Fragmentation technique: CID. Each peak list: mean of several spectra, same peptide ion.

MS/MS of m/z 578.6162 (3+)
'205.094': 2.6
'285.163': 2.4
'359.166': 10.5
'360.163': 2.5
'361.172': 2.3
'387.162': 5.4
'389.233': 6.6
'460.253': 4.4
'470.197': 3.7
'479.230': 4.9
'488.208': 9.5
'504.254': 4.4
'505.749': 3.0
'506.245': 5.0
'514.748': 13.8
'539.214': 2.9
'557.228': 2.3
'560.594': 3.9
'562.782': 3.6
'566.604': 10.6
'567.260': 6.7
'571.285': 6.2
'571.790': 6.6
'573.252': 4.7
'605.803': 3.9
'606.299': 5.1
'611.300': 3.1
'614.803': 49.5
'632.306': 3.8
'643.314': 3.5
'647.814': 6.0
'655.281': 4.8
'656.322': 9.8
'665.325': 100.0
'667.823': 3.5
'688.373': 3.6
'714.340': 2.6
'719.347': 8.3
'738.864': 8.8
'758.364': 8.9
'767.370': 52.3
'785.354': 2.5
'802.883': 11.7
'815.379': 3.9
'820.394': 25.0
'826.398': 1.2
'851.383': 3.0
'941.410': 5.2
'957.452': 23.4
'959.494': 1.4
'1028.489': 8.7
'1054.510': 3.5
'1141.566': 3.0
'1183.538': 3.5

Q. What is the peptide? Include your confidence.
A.
#1 EAGFTSLAHTSQDIEK (0.99)

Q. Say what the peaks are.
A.
389.233: y3
504.254: y4
632.306: y5
719.347: y6
820.394: y7
957.452: y8
479.230: y8^2+
1028.489: y9
514.748: y9^2+
1141.566: y10
571.285: y10^2+
614.803: y11^2+
665.325: y12^2+
738.864: y13^2+
767.370: y14^2+
802.883: y15^2+
505.749: y9-H2O^2+
562.782: y10-NH3^2+
605.803: y11-H2O^2+
606.299: y11-NH3^2+
656.322: y12-H2O^2+
758.364: y14-H2O^2+
387.162: b4-H2O
488.208: b5-H2O
785.354: b15-H2O^2+
205.094: int(GF)
571.790: y10^2+ isotope

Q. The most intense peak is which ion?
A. At m/z 665.325 the ion is y12^2+, which denotes the last 12 residues (TSLAHTSQDIEK), charge 2+.

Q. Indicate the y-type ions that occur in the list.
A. y3, y4, y5, y6, y7, y8, y9, y10, y11, y12, y13, y14 and y15.

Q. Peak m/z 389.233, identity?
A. The peak at m/z 389.233 belongs to y3, i.e. the last 3 residues (IEK), charge 1+.